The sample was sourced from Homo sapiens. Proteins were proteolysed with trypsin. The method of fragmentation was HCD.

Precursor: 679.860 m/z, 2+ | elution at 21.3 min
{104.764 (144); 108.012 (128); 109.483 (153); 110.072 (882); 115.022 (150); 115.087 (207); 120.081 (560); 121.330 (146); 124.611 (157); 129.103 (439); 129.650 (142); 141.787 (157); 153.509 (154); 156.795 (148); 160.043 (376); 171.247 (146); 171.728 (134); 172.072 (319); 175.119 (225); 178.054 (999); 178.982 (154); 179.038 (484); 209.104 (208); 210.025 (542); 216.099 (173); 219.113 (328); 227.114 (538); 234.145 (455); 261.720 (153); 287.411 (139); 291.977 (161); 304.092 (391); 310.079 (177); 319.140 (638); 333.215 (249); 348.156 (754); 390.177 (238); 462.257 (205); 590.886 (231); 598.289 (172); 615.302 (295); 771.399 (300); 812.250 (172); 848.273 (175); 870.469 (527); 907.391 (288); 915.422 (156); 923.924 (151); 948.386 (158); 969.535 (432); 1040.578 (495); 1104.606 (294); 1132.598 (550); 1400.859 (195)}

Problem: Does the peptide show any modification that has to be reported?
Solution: No, none to report.

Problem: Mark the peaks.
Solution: H immonium at 110.072 | F immonium at 120.081 | b2 at 172.072 | y2-H2O at 209.104 | y2 at 227.114 | b3 at 319.140 | b4 at 390.177 | y6 at 615.302 | y7 at 771.399 | y8 at 870.469 | y9 at 969.535 | y10 at 1040.578 | a11 at 1104.606 | b11 at 1132.598

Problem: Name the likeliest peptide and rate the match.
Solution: NGFAVVRPPGHHA
Confidence: 0.99
Other possibilities: none found

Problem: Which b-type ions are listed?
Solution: b2, b3, b4 and b11.

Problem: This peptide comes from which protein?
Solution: Histone deacetylase 9 (HDAC9, Q9UKV0), residues 772 to 784; number of other genes with the same peptide: 2.

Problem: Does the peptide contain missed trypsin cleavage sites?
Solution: No, none.